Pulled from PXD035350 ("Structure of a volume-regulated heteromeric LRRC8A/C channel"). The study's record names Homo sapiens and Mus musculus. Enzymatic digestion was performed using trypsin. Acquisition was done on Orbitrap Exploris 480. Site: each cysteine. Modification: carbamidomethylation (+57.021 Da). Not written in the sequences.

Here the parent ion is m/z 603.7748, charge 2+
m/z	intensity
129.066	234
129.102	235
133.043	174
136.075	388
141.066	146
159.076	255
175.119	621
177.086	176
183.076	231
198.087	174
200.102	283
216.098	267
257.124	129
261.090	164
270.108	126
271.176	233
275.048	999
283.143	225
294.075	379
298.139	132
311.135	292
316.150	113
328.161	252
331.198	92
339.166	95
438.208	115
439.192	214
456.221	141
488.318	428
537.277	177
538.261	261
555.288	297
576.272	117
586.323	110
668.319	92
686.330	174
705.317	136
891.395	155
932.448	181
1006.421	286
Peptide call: QAQQVMEGTGAS
Match confidence: 0.99
Mods: none
Elemental formula: C47H79N15O20S
Calculated mass: 1205.5347 Da
Explained intensity: 35%
Cleavages seen: 6 of 11
Order not fixed by the main ion series: Q1-A2, E7-G10, A11-S12
Fragment matches: 159.076 [y2-H2O], 177.086 [y2], 183.076 [b2-NH3], 200.102 [b2], 216.098 [y3-H2O], 311.135 [b3-NH3], 328.161 [b3], 438.208 [b4-H2O], 439.192 [b4-NH3], 456.221 [b4], 537.277 [b5-H2O], 538.261 [b5-NH3], 555.288 [b5], 668.319 [b6-H2O], 686.330 [b6]
Likely also present: AQDWEENASR (2+), giving 175.119 [y1], 576.272 [y5], 705.317 [y6], 891.395 [y7], 1006.421 [y8]